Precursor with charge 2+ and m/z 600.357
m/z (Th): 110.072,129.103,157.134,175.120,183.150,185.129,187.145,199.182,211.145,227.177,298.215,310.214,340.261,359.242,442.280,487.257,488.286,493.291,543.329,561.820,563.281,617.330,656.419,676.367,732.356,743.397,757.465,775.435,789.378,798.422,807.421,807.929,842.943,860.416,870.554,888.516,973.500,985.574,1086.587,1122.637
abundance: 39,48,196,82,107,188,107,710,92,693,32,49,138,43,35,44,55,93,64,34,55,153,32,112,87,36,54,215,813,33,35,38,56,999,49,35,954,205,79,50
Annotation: 175.120 -> y1 +R, 563.281 -> y5, 676.367 -> y6 +I, 775.435 -> y7 +V, 888.516 -> y8 +I, 985.574 -> y9 +P, 493.291 -> y9++, 187.145 -> a2
First choice: TIPIVIETTGR - 90%
PTMs: none | Formula: C53H94N14O17 | Backbone bonds with an ion: 6 of 10 | Source protein: ATP-dependent Clp protease proteolytic subunit (clpP, A0A4P6HPQ5) | Measured neutral mass: 1198.699 Da | Termini: one end was not made by the enzyme

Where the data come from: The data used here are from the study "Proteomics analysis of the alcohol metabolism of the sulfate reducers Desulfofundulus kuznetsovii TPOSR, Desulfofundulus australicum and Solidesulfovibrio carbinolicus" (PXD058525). Experimental condition: material: cells; genotype: wild type; treatment: electron donor: methanol; dose: 20 mM; medium: sulfate basal medium with cobalt and vitamin B12; time: mid-exponential phase. The protease used was trypsin. Spectra were acquired by HCD fragmentation; the instrument was Orbitrap Exploris 480.